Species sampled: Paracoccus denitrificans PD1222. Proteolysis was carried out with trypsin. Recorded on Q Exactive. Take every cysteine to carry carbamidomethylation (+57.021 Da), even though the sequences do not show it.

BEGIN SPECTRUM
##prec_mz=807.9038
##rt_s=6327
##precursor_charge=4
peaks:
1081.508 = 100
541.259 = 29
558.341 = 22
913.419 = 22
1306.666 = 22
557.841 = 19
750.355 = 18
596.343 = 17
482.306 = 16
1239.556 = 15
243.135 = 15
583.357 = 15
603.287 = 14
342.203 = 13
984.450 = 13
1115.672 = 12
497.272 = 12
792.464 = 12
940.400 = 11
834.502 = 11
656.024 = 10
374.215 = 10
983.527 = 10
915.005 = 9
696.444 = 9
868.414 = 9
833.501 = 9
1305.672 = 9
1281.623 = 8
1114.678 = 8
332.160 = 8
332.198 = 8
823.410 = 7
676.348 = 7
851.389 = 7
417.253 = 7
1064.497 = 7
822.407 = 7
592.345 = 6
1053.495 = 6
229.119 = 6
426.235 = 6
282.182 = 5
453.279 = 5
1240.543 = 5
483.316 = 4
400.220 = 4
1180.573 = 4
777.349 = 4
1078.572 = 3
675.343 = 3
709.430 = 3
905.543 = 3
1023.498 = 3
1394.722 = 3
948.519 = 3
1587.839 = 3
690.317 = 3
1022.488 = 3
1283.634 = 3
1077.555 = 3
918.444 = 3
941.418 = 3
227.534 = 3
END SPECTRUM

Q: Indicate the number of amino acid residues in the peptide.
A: 29 amino acid residues.

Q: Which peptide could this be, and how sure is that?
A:
#1 MKETAESYLGEPVTQAVITVPAYFNDAQR, probability 0.99

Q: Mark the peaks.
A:
- y3, 374.215
- y5, 603.287
- y6, 750.355
- y7, 913.419
- y8, 984.450
- y9, 1081.508
- y9++, 541.259
- y10, 1180.573
- y11, 1281.623
- y12, 1394.722
- b6, 690.317
- b7, 777.349
- b8, 940.400
- b9, 1053.495
- b11, 1239.556
- b16++, 868.414
- int(PAY), 332.160
- int(VTQA), 400.220
- int(PVTQ), 426.235
- int(PVTQA), 497.272
- int(PVTQAV), 596.343
Probably co-isolated: LEVIHGDALEIDPLAHLTPPIR [z=3] - b2 243.135, b3 342.203, y4 482.306, y5 583.357, b5 592.345, y6 696.444, y7 833.501, b9 948.519, b10 1077.555, y10 1114.678, b12 1305.672